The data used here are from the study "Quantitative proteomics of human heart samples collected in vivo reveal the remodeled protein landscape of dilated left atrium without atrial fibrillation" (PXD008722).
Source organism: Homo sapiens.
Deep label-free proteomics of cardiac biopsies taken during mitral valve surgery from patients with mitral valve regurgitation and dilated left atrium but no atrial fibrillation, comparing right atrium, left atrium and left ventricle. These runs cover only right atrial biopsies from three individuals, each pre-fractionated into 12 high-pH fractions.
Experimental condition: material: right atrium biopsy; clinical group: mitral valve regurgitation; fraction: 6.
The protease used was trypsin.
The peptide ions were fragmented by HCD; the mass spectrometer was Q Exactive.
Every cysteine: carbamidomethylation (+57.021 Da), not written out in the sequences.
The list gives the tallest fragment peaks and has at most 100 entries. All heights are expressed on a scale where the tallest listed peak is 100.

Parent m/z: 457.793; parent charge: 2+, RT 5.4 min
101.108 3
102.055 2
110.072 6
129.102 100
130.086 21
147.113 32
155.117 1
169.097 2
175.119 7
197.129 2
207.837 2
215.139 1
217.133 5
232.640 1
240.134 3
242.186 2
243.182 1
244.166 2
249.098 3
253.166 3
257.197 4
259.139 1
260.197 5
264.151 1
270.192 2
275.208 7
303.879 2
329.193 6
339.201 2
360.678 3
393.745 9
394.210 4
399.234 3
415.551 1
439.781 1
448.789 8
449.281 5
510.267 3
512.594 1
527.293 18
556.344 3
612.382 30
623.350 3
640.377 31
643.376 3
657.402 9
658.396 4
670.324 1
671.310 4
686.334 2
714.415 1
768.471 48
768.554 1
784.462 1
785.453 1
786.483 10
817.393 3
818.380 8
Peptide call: IREQIKK
Reliability: probable
Modified residues: none
Elemental formula: C40H75N13O11
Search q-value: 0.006
Protein: Eukaryotic translation initiation factor 5 (EIF5, P55010)
Taxon: Homo sapiens
Order not fixed by the main ion series: I1-R2
Explained peaks: y1 147.113, y2 275.208, b2 270.192, b3 399.234, b4 527.293, b4++ 264.151, b5 640.377, b6 768.471, y1-H2O 129.102, y1-NH3 130.086, y2-H2O 257.197, y6-NH3 784.462, b2-NH3 253.166, b4-NH3 510.267, b5-NH3 623.350, a5 612.382, precursor-H2O++ 448.789, precursor-NH3++ 449.281, IK internal 242.186, Imm-K 101.108, Imm-E 102.055